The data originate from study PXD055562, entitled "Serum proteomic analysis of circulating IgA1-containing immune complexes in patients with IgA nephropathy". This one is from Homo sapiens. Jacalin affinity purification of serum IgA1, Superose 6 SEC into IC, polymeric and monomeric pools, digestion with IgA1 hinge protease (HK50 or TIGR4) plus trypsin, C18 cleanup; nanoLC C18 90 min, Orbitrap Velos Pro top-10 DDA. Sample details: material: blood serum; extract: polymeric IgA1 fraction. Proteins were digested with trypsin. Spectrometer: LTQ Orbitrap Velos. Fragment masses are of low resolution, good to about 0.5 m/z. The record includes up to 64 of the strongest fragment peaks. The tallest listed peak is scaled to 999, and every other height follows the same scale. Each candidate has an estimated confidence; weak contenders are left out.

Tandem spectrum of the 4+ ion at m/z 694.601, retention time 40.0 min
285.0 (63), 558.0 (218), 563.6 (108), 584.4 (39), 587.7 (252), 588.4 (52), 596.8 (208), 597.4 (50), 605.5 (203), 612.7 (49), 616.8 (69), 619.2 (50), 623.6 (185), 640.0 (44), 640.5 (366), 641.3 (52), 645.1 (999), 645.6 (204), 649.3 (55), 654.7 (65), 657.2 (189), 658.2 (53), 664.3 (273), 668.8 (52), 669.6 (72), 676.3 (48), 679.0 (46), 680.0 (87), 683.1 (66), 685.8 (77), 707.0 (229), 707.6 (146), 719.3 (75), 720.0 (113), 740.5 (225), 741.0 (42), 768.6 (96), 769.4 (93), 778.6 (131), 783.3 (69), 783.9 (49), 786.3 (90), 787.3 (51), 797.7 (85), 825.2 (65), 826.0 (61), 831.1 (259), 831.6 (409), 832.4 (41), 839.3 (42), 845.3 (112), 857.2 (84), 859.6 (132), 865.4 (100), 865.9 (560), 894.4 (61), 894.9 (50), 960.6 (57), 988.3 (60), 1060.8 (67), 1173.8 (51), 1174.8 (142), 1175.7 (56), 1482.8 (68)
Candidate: TIDRLAGKPTHVNVSVVMAEVDGTCY - high
Modified residues: none
Molecular formula: C119H195N33O39S2
Calculated monoisotopic mass: 2774.3731 Da
Backbone bonds with an ion: 11 of 25
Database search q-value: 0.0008
Order not shown by the fragments: T1-V12, N13-V16
Fragment matches:
| m/z | ion |
|---|---|
| 285.0 | y2 |
| 657.2 | y6 |
| 786.3 | y7 |
| 857.2 | y8 |
| 988.3 | y9 |
| 645.1 | b12^2 |
| 845.3 | b16^2 |
| 596.8 | b17^3 |
| 640.5 | b18^3 |
| 664.3 | b19^3 |
| 740.5 | b21^3 |
| 778.6 | b22^3 |
| 797.7 | b23^3 |
| 865.9 | b25^3 |
| 839.3 | y8-H2O |
| 1173.8 | b11-NH3 |
| 558.0 | y5 or b16-H2O^3 |
| 658.2 | y6 isotope |
| 787.3 | y7 isotope |